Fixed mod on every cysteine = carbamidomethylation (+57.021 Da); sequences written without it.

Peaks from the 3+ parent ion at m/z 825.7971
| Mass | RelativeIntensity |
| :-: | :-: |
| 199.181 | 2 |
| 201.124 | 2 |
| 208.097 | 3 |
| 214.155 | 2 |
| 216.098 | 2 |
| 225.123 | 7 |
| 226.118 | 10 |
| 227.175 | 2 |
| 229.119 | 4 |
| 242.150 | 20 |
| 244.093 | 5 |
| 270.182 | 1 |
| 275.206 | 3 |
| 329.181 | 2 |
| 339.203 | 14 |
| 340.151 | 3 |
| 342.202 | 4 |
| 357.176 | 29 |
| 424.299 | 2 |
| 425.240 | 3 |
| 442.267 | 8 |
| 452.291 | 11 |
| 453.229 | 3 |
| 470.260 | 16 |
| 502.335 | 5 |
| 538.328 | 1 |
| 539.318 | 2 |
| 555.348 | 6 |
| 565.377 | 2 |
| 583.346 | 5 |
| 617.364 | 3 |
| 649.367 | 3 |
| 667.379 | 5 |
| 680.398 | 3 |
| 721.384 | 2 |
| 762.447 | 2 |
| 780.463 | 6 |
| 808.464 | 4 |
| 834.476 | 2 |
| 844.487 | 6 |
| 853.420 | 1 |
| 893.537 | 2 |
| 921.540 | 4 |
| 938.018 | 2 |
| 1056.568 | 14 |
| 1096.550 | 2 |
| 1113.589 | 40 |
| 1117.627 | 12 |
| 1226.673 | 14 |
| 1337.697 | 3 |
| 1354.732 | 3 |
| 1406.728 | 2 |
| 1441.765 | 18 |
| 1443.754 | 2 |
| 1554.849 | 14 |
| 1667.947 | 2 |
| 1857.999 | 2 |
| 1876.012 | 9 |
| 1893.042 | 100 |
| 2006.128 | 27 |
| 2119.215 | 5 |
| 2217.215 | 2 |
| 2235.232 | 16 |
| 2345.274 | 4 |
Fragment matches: int. IL-CO at 199.18, int. IS at 201.12, a2 at 214.16, int. SQ at 216.10, b2-NH3 at 225.12, int. PQ at 226.12, int. IL at 227.18, int. DI at 229.12, b2 at 242.15, int. QD at 244.09, y2 at 275.21, a3 at 329.18, int. LPQ at 339.20, b3-NH3 at 340.15, int. DIL at 342.20, b3 at 357.18, a4 at 442.27, b4 at 470.26, y4 at 502.34, int. PQIIS at 539.32, a5 at 555.35, b5 at 583.35, y5 at 617.36, int. PQIISQ at 667.38, b6 at 680.40, y13++ at 721.38, a7 at 780.46, b7 at 808.46, y15++ at 834.48, y7 at 844.49, b8 at 921.54, y17-H2O++ at 938.02, y9 at 1056.57, y10 at 1113.59, y20++ at 1117.63, y11 at 1226.67, y12-NH3 at 1337.70, y12 at 1354.73, y13 at 1441.77, y14 at 1554.85, y15 at 1667.95, y17-NH3 at 1876.01, y17 at 1893.04, y18 at 2006.13, y19 at 2119.22, y20-NH3 at 2217.22, y21-NH3 at 2345.27
Ranking: {"LQDILPQIISQLGPDNLDNLKK": "very strong"}
Modifications: none; Formula: C110H187N29O35; Calculated mass: 2474.3744 Da; Matched intensity: 89%; Cleavages seen: 16 of 21; Protein: Nascent polypeptide-associated complex subunit beta (At1g73230, Q9CAT7); Organism: Arabidopsis thaliana; Neutral mass: 2474.369 Da

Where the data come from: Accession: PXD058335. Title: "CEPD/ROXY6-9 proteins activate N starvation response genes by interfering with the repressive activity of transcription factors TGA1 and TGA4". The sample was obtained from Arabidopsis thaliana. Sample conditions: strain: Col-0; material: root; treatment: biotin 150 µM, 1 h; extract: streptavidin pull-down of biotinylated proteins. The proteins were cleaved with trypsin. Mass spectrometer used: Q Exactive HF. The peak lists were processed by MaxQuant, which moves fragments of known charge to their 1+ m/z.